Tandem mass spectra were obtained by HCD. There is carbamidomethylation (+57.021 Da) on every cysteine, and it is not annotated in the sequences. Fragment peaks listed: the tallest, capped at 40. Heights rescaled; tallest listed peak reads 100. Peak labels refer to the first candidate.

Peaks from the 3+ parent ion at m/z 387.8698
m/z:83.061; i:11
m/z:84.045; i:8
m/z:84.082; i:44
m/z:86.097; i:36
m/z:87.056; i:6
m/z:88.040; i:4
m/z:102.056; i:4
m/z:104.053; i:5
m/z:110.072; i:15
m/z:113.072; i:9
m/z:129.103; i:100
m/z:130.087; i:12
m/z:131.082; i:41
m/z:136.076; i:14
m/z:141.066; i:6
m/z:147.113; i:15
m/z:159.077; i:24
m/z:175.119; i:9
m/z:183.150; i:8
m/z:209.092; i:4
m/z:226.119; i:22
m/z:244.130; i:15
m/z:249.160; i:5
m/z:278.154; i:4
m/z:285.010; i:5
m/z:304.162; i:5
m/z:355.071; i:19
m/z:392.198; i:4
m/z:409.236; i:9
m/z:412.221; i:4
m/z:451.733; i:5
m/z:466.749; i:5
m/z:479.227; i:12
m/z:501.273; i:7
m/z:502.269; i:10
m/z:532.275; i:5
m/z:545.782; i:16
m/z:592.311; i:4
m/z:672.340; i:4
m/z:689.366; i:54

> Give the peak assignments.
129.103 y1-H2O
689.366 y6
84.082 K-NH3 immonium
131.082 a2
86.097 L/I immonium
159.077 b2
545.782 y10 2+
147.113 y1
244.130 internal-DK
479.227 y4
130.087 y1-NH3
502.269 y9 2+
409.236 y7 2+
87.056 N immonium
141.066 b2-H2O
466.749 y8 2+
104.053 M immonium
592.311 y5
278.154 y2
392.198 y3
88.040 D immonium
412.221 internal-ADKP
672.340 y6-NH3

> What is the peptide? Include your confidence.
ASADKPLSNMK (0.99)

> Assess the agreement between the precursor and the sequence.
m/z (calc) = 387.8693; error = +1.4 ppm.

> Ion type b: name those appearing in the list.
b2.

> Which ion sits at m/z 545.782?
The peak at m/z 545.782 comes from y10 2+, that is, the last 10 residues (SADKPLSNMK), charge 2+.